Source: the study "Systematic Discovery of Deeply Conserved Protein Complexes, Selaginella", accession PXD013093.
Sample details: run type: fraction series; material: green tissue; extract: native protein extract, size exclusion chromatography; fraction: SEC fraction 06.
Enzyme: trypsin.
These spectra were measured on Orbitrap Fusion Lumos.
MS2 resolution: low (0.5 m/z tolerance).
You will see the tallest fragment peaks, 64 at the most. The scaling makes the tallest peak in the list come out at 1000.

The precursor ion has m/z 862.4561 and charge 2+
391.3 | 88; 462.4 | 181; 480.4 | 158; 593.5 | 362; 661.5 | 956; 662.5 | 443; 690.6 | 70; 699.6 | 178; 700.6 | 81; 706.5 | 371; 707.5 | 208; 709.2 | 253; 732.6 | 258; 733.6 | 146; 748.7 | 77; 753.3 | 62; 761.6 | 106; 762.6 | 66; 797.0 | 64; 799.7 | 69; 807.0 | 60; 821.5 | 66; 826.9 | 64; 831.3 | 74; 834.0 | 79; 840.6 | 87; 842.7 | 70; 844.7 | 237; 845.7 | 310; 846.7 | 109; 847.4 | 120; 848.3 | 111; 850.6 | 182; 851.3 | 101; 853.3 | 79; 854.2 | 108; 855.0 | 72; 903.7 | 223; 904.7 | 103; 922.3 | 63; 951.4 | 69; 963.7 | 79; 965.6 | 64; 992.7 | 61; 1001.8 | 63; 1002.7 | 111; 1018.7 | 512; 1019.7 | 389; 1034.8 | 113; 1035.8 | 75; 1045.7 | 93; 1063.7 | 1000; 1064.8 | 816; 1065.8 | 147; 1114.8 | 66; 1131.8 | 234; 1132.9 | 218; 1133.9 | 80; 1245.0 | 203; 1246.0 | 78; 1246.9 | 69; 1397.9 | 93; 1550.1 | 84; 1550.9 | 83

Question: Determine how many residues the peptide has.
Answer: Number of residues: 16.

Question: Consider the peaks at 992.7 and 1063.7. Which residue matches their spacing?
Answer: For a gap of 71.0, the match is alanine (A), with residue mass 71.0.

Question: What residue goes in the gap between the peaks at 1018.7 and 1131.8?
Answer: They sit 113.1 apart, and that matches leucine or isoleucine (L/I) (residue mass 113.1).

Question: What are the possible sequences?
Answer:
1) (-17.03)-QPVTALIDGNAPEFLR - 99%

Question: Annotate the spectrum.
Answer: 391.3 [b4-18]; 462.4 [b5-18]; 480.4 [b5]; 593.5 [b6]; 661.5 [y5]; 662.5 [y5 13C]; 706.5 [b7]; 707.5 [b7 13C]; 709.2 [y13(2+)]; 732.6 [y6]; 733.6 [y6 13C]; 821.5 [b8]; 903.7 [y8]; 904.7 [y8 13C]; 992.7 [b10]; 1001.8 [y9-17]; 1018.7 [y9]; 1019.7 [y9 13C]; 1045.7 [b11-18]; 1063.7 [b11]; 1064.8 [b11 13C]; 1114.8 [y10-17]; 1131.8 [y10]; 1245.0 [y11]; 1246.0 [y11 13C]; 1550.1 [b15]; 1550.9 [b15 13C]

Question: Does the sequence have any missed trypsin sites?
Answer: It has none.

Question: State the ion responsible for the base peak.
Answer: m/z 1063.7 is labelled b11, which refers to the first 11 residues (QPVTALIDGNA), charge 1+.

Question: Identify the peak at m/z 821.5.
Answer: m/z 821.5, ion b8, the first 8 residues (QPVTALID), charge 1+.